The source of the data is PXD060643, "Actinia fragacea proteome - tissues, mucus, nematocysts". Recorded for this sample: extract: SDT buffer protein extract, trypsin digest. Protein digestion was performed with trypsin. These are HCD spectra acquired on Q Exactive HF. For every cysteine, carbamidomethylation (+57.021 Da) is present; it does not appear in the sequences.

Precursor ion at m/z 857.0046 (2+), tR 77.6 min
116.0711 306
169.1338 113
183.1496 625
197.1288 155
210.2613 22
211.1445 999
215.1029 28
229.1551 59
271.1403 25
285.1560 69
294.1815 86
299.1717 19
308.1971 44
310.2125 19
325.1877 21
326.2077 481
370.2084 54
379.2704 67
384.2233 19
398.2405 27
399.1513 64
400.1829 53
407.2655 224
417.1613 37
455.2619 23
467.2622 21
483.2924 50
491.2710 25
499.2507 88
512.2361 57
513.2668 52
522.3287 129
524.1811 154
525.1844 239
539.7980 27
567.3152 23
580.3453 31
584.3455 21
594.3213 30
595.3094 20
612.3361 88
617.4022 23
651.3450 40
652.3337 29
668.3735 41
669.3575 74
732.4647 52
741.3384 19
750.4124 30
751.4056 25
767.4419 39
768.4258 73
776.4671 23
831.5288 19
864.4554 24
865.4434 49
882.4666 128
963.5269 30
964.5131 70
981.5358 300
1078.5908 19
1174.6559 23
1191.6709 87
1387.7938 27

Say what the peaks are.
* 116.07 = y1
* 211.14 = y2-H2O
* 215.10 = b2
* 229.16 = y2
* 271.14 = int(GVN)
* 285.16 = int(VGQ)
* 294.18 = int(PVP)
* 299.17 = int(GQI)
* 308.20 = y3-H2O
* 310.21 = int(VPI)
* 326.21 = y3
* 370.21 = int(GVNV)
* 384.22 = int(IGVN)
* 398.24 = int(VGQI)
* 400.18 = int(DVGQ)
* 407.27 = y4-H2O
* 499.25 = b5
* 522.33 = y5
* 594.32 = b6-H2O
* 595.31 = b6-NH3
* 612.34 = b6
* 617.40 = int(PIPVPL)
* 651.35 = b7-H2O
* 652.33 = b7-NH3
* 669.36 = b7
* 732.46 = y7
* 750.41 = b8-H2O
* 751.41 = b8-NH3
* 768.43 = b8
* 831.53 = y8
* 864.46 = b9-H2O
* 865.44 = b9-NH3
* 882.47 = b9
* 963.53 = b10-H2O
* 964.51 = b10-NH3
* 981.54 = b10
* 1078.59 = b11
* 1174.66 = b12-NH3
* 1191.67 = b12
* 1387.79 = b14

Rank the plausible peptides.
VDVGQIGVNVPIPVPLP
Estimated confidence: firm

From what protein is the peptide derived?
methylmalonate-semialdehyde dehydrogenase (CoA acylating) (LOC116297478, A0A6P8IA40, Actinia tenebrosa), residues 454 to 470.